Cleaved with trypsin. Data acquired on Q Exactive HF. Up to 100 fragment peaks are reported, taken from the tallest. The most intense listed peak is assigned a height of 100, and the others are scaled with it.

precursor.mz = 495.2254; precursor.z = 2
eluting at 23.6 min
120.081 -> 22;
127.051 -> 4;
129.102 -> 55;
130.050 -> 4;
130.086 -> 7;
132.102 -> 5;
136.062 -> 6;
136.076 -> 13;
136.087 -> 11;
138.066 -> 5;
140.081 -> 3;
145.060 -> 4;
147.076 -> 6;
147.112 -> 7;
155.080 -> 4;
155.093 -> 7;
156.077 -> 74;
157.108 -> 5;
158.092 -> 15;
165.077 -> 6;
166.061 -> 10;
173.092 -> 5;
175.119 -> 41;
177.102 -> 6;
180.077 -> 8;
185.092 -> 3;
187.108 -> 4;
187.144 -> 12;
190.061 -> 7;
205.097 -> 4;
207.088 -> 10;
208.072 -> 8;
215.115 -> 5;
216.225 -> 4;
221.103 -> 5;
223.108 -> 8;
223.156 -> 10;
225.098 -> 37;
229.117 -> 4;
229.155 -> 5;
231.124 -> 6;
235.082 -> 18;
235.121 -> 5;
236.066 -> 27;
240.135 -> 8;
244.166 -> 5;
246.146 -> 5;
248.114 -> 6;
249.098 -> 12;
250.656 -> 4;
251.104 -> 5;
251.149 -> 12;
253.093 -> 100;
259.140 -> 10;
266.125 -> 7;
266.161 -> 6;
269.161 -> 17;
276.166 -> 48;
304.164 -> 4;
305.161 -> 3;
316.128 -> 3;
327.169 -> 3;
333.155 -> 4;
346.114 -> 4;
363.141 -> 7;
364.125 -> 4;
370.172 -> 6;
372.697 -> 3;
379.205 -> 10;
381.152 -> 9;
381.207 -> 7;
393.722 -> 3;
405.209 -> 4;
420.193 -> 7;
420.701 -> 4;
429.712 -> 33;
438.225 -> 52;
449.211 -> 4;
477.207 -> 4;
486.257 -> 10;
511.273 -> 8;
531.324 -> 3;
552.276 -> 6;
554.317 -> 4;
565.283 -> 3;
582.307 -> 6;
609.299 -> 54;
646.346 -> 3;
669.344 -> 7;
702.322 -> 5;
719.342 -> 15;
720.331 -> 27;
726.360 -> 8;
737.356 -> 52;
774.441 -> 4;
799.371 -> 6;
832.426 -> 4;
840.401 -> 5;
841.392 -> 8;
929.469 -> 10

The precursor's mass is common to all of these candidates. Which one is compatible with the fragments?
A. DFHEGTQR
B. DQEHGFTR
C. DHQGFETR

C
Matched ions (b and y): 2 for A, 2 for B and 8 for C.

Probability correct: 0.99
Ion assignments:
120.08	imm F
157.11	y1-H2O
158.09	y1-NH3
175.12	y1
225.10	a2
235.08	b2-H2O
253.09	b2
259.14	y2-NH3
276.17	y2
333.16	int(QGF)
363.14	b3-H2O
364.13	b3-NH3
381.15	b3
405.21	y3
552.28	y4
609.30	y5
719.34	y6-H2O
720.33	y6-NH3
737.36	y6